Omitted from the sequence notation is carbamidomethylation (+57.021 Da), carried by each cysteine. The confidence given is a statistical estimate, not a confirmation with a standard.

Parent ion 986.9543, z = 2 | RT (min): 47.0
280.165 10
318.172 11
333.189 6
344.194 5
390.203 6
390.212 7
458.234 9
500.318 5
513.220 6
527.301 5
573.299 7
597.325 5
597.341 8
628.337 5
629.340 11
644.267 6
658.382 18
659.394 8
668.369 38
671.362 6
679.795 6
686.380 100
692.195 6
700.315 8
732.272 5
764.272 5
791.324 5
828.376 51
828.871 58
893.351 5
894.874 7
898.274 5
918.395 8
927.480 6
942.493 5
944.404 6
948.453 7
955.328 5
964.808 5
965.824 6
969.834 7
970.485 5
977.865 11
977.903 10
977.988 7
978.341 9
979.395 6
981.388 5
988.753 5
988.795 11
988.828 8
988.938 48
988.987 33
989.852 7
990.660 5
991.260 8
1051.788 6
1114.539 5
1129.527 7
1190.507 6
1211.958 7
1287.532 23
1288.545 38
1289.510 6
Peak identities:
* 390.212 = y4
* 893.351 = y9
* 1190.507 = y12 +PAE
* 1287.532 = y13 +P
* 644.267 = y13^2
* 679.795 = y14^2 +A
* 828.376 = y17^2 +PLS
* 686.380 = b7
* 597.341 = b6-H2O
* 668.369 = b7-H2O
* 828.871 = y17^2 iso1
What it could be:
  FGLPLSAPPAEDSADDSGAR (confidence 90%)
Modifications: none | Molecular formula: C84H129N23O32 | Matched intensity: 40% | Observed mass: 1971.894 Da | Order not fixed by the main ion series: F1-L3, P4-S6, P9-E11, D12-D16, S17-R20

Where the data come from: Sample details: organism: Macaca fascicularis; material: sperm. The peptides come from proteins digested with trypsin. Spectra from timsTOF Pro.